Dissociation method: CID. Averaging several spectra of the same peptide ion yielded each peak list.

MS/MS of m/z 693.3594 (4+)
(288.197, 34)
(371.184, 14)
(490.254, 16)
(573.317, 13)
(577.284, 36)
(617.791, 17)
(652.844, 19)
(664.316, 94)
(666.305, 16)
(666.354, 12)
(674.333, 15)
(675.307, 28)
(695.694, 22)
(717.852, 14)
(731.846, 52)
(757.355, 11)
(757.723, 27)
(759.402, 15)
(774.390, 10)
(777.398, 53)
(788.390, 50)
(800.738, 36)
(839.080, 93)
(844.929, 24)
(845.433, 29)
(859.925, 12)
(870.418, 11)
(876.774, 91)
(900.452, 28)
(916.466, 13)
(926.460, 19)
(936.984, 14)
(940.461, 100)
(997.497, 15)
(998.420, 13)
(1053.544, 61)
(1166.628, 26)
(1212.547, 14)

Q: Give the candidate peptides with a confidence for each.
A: AALDEWGRPAADITHLIYISSSDLR, probability 99%

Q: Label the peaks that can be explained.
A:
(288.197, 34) [y2]
(371.184, 14) [b4]
(490.254, 16) [y4]
(573.317, 13) [?]
(577.284, 36) [y5]
(617.791, 17) [?]
(652.844, 19) [?]
(664.316, 94) [y6]
(666.305, 16) [?]
(666.354, 12) [?]
(674.333, 15) [?]
(675.307, 28) [?]
(695.694, 22) [y19^3]
(717.852, 14) [?]
(731.846, 52) [?]
(757.355, 11) [?]
(757.723, 27) [y20^3]
(759.402, 15) [y13^2]
(774.390, 10) [?]
(777.398, 53) [y7]
(788.390, 50) [?]
(800.738, 36) [y21^3]
(839.080, 93) [y22^3]
(844.929, 24) [?]
(845.433, 29) [?]
(859.925, 12) [?]
(870.418, 11) [?]
(876.774, 91) [y23^3]
(900.452, 28) [y24^3]
(916.466, 13) [?]
(926.460, 19) [?]
(936.984, 14) [?]
(940.461, 100) [y8]
(997.497, 15) [b18^2]
(998.420, 13) [?]
(1053.544, 61) [y9]
(1166.628, 26) [y10]
(1212.547, 14) [?]

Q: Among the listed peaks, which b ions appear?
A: b4 and b18.

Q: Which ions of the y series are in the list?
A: y2, y4, y5, y6, y7, y8, y9, y10, y13, y19, y20, y21, y22, y23 and y24.

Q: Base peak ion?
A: m/z 940.461 is identified as y8, representing the last 8 residues (YISSSDLR), charge 1+.